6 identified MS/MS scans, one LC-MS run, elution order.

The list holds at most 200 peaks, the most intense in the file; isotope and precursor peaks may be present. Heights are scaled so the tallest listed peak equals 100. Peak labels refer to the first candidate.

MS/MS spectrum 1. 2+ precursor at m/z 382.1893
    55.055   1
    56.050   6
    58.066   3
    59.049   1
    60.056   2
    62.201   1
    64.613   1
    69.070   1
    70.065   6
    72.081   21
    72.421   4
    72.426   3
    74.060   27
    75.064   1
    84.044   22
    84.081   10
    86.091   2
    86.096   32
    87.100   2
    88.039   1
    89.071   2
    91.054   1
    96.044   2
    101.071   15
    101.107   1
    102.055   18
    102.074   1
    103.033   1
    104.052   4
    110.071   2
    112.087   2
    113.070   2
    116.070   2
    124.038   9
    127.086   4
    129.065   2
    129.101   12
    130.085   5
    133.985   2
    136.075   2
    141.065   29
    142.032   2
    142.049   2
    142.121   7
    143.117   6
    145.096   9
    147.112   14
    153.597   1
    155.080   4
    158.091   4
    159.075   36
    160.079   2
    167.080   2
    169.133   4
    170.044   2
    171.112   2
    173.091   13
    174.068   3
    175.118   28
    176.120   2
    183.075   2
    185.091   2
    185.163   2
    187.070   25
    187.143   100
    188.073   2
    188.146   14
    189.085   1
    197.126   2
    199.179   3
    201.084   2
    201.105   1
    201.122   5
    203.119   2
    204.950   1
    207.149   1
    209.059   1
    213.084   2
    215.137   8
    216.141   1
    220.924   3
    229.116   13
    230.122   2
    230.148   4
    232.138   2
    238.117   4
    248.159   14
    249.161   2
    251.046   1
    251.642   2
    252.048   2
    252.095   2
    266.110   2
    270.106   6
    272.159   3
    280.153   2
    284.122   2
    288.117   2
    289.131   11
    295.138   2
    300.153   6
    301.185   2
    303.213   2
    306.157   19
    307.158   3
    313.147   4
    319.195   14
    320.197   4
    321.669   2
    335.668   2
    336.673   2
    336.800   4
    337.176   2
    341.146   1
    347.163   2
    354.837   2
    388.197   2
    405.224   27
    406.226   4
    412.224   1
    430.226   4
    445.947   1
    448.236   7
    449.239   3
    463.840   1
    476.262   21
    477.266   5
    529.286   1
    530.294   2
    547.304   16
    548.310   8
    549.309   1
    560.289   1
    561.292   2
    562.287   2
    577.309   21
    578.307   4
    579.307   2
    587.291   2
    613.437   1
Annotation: y1 (175.118), y2 (306.157), y3 (405.224), y4 (476.262), y5 (577.309), b2 (187.070), b3 (288.117), y1-17 (158.091), y2-17 (289.131), y3-17 (388.197), y5-18^2 (280.153), b3-18 (270.106), b4-18 (341.146), a2 (159.075), internal TAV (272.159), imm(V) (72.081), imm(T) (74.060), imm(E-18) (84.044), imm(E) (102.055), imm(M) (104.052), imm(R-17) (112.087), imm(T) isotope (75.064), a2 isotope (160.079), y1 isotope (176.120), b2 isotope (188.073), y2 isotope (307.158), y3 isotope (406.226), y4 isotope (477.266), y5 isotope (578.307), y5 2nd isotope (579.307)
Leading candidate: GETAVMR, high, 98%
Mods: none; Neutral mass: 762.364 Da

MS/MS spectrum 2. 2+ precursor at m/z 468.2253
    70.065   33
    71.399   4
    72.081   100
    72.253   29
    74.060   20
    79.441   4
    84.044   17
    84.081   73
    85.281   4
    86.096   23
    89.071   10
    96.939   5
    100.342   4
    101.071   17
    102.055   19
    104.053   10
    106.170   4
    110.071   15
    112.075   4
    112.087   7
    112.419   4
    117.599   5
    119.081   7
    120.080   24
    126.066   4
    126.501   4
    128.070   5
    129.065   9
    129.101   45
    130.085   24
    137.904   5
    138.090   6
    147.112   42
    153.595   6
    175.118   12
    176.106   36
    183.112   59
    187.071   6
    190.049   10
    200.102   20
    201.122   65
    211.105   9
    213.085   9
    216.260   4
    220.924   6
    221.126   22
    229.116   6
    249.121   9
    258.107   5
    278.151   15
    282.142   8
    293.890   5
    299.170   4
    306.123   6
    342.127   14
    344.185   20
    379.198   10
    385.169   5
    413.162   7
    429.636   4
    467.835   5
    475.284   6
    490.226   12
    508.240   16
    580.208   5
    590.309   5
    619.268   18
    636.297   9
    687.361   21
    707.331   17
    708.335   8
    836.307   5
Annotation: y1 (147.112), y2 (278.151), y3 (379.198), y4 (508.240), y5 (636.297), y6 (707.331), b2 (229.116), y1-18 (129.101), y1-17 (130.085), y4-18 (490.226), y5-17 (619.268), b2-18 (211.105), b3-18 (282.142), a1 (102.055), a2 (201.122), internal VAQ (299.170), imm(V) (72.081), imm(T) (74.060), imm(E-18) (84.044), imm(K-17) (84.081), imm(Q) (101.071), imm(M) (104.053), y6 isotope (708.335)
Leading candidate: EVAQETMK, high, 99%
Mods: none; Neutral mass: 934.436 Da

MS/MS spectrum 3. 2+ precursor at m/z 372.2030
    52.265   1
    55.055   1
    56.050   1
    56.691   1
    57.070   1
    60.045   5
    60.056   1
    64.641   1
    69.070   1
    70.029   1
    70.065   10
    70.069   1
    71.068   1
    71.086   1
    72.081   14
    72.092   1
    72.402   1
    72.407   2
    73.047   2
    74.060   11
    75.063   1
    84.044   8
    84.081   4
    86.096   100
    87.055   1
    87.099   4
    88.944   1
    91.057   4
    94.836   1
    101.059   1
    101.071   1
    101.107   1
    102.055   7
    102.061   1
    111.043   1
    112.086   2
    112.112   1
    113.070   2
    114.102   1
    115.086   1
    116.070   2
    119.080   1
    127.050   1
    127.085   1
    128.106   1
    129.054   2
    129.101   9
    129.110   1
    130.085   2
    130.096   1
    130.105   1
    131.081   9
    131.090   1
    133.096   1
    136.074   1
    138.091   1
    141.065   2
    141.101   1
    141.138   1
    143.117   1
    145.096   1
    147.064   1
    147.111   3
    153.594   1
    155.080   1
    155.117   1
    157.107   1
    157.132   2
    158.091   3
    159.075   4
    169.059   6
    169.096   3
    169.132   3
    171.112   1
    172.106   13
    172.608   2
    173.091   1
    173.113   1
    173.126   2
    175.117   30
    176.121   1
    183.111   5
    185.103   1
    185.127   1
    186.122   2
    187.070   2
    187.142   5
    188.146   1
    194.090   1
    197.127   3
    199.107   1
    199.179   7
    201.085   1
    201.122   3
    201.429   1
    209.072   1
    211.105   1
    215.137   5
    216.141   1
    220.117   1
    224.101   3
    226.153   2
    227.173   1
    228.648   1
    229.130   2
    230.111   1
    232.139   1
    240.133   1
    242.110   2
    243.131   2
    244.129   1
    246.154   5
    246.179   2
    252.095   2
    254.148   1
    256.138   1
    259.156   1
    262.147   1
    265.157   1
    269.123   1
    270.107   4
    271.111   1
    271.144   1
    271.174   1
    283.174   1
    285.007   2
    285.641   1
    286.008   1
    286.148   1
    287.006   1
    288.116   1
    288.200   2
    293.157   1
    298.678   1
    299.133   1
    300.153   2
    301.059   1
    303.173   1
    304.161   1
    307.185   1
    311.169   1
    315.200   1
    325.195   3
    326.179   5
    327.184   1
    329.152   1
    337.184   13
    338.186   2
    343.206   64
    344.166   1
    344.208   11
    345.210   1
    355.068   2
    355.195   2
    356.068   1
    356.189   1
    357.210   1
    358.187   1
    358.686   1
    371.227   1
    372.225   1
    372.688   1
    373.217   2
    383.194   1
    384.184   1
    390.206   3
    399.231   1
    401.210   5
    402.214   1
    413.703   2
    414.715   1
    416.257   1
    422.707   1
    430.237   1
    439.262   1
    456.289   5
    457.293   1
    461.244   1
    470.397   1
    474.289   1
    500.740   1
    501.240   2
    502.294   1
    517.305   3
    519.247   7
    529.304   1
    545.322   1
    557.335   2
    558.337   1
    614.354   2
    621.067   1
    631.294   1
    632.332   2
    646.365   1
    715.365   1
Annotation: y1 (175.117), y2 (246.154), y3 (343.206), y4 (456.289), y4^2 (228.648), y5 (557.335), y6 (614.354), b2 (187.070), b3 (288.116), y1-18 (157.107), y1-17 (158.091), y2-17 (229.130), y3-18 (325.195), y3-17 (326.179), y4-17 (439.262), y6-18^2 (298.678), b2-18 (169.059), b3-18 (270.107), a1 (102.055), a2 (159.075), internal PA-28 (141.101), internal PA (169.096), internal TL-28 (187.142), internal TL-18 (197.127), internal TL (215.137), imm(P) (70.065), imm(T) (74.060), imm(E-18) (84.044), imm(L/I) (86.096), imm(R-17) (112.086), imm(P) isotope (71.068), imm(T) isotope (75.063), imm(L/I) isotope (87.099), y1 isotope (176.121), internal TL-28 isotope (188.146), internal TL isotope (216.141), b3-18 isotope (271.111), y3-17 isotope (327.184), y3 isotope (344.208), y3 2nd isotope (345.210), y4 isotope (457.293), y5 isotope (558.337)
Leading candidate: EGTLPAR, high, 99%
Mods: none; Neutral mass: 742.391 Da

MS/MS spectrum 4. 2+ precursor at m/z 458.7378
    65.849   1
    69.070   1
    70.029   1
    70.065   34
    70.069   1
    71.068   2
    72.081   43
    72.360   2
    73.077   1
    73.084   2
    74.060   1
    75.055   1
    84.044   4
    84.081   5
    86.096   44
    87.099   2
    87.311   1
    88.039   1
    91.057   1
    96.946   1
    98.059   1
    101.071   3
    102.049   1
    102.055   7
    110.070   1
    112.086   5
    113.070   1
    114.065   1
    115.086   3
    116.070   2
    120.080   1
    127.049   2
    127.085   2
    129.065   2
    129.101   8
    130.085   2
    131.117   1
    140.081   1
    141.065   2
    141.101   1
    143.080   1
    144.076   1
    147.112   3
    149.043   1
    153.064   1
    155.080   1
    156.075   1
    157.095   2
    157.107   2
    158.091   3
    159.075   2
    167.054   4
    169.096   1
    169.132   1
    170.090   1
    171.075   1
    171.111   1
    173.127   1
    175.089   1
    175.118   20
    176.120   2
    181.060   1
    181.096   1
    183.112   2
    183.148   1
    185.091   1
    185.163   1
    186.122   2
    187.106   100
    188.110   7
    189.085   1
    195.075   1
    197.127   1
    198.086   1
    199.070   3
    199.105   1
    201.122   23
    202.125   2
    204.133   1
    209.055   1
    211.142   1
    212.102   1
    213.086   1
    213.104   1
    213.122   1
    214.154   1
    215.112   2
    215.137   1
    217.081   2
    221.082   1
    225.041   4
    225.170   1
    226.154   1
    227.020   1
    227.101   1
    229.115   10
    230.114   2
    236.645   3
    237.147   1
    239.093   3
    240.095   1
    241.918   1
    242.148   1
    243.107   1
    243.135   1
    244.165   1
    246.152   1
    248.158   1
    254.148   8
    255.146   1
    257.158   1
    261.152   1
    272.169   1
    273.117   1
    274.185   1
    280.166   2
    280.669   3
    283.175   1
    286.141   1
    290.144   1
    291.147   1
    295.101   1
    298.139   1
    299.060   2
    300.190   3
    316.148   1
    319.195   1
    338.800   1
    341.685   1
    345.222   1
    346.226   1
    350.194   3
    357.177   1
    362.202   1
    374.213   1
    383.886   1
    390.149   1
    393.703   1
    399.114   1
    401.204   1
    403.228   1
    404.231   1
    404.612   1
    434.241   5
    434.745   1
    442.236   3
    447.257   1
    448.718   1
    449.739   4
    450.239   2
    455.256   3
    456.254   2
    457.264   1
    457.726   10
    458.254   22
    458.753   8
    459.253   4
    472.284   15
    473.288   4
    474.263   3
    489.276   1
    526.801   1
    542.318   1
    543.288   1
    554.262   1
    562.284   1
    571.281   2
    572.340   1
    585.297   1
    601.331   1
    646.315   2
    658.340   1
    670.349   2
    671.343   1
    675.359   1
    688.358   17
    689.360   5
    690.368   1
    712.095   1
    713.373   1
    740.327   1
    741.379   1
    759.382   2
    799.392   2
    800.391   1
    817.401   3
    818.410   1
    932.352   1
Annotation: y1 (175.118), y2 (274.185), y4 (472.284), y4^2 (236.645), y5 (601.331), y6 (688.358), y7 (817.401), b2 (229.115), b3 (316.148), y1-18 (157.107), y1-17 (158.091), y2-17 (257.158), y4-17 (455.256), y6-18 (670.349), y7-18 (799.392), b3-18 (298.139), a2 (201.122), parent-18^2 (449.739), imm(P) (70.065), imm(V) (72.081), imm(T) (74.060), imm(E-18) (84.044), imm(E) (102.055), imm(R-17) (112.086), imm(P) isotope (71.068), imm(V) isotope (73.084), y1 isotope (176.120), a2 isotope (202.125), y4^2 isotope (237.147), parent-18^2 isotope (450.239), y4 isotope (473.288), y6 isotope (689.360), y6 2nd isotope (690.368), y7-18 isotope (800.391), y7 isotope (818.410)
Leading candidate: VESEPTVR, high, 99%
Mods: none; Neutral mass: 915.461 Da

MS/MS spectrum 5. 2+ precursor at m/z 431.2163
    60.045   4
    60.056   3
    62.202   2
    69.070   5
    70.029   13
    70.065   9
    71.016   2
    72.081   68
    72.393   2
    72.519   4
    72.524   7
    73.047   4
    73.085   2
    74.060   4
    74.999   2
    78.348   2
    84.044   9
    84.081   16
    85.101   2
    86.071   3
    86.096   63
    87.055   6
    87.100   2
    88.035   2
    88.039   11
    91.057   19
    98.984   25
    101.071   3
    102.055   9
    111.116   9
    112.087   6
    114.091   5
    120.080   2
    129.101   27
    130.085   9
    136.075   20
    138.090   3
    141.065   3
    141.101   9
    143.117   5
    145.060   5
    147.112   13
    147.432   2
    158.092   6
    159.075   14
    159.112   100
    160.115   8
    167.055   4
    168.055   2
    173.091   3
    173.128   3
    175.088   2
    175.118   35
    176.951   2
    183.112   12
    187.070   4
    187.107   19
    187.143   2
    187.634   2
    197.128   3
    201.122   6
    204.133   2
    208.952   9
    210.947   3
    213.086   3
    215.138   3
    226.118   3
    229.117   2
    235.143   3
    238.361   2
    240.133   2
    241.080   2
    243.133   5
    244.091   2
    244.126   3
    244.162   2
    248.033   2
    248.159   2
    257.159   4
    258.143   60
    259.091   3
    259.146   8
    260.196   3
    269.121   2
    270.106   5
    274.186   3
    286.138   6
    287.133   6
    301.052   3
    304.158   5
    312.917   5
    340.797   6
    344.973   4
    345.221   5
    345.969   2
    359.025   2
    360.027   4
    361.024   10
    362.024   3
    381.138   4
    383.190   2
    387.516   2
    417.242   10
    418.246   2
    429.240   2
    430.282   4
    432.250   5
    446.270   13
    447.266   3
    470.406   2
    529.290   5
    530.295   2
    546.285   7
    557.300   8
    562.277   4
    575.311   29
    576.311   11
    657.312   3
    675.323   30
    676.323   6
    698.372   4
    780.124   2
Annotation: y1 (175.118), y2 (304.158), y3 (417.242), y4 (546.285), y5 (675.323), b2 (187.107), y1-17 (158.092), y2-17 (287.133), y5-18 (657.312), a1 (60.045), a2 (159.112), imm(V) (72.081), imm(E-18) (84.044), imm(L/I) (86.096), imm(E) (102.055), imm(R-17) (112.087), imm(L/I) isotope (87.100), a2 isotope (160.115), y3 isotope (418.246), y5 isotope (676.323)
Leading candidate: SVEELER, fairly high, 95%
Mods: none; Neutral mass: 860.418 Da

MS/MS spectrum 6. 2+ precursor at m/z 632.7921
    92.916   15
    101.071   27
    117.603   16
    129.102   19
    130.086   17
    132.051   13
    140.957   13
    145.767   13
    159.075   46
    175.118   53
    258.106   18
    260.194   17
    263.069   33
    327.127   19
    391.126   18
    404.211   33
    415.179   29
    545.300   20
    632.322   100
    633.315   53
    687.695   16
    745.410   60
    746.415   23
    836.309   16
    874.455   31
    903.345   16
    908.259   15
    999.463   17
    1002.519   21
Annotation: y1 (175.118), y4 (545.300), y6 (745.410), y7 (874.455), y8 (1002.519), b2 (263.069), b3 (391.126), b3-64 (327.127), imm(Q) (101.071), y6 isotope (746.415)
Leading candidate: M[Oxidation]DQESLEQIR, high, 99%
Mods: oxidation on M1; Neutral mass: 1263.570 Da

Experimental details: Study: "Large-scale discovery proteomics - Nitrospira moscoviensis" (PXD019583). Species: Nitrospira moscoviensis. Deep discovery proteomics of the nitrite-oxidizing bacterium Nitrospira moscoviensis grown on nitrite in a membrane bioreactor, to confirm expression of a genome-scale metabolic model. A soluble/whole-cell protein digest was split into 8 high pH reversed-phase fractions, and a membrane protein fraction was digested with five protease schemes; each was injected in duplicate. Conditions of this sample: run type: fraction series; strain: M-1; genome: NZ_CP011801.1; material: cells; medium: NOB mineral salts medium with nitrite; setting: membrane bioreactor, steady state; extract: soluble protein fraction, high pH reversed-phase fractionated; fraction: high pH fraction 1. Peptides were generated by digestion with trypsin. The mass spectrometer used for acquisition was Q Exactive.